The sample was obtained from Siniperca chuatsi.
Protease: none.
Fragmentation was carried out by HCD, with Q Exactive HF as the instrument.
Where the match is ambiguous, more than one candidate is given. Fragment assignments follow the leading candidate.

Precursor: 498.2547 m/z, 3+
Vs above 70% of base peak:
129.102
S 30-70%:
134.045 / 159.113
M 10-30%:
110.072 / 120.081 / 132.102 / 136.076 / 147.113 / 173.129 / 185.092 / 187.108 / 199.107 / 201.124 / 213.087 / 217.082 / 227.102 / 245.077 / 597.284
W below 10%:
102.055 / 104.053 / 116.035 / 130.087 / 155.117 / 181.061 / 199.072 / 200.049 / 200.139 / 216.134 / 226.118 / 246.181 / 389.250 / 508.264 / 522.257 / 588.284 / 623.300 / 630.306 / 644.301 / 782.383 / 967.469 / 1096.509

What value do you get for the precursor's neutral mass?
1491.742 Da, the result of (m/z minus 1.00728) times 3.

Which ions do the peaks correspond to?
102.06: immonium E, 104.05: immonium M, 120.08: immonium F, 129.10: y1-H2O, 130.09: y1-NH3, 147.11: y1, 159.11: a2, 187.11: b2, 389.25: y3, 588.28: y10-H2O++, 597.28: y10++, 782.38: y6, 967.47: y8, 1096.51: y9

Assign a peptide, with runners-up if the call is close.
SVIPEGQFMDNKK
Estimated confidence: confident, 99%

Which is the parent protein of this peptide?
Fast skeletal muscle myosin heavy chain isoform 2 (G0YU49), residues 731 to 743 (shared; other genes: 4).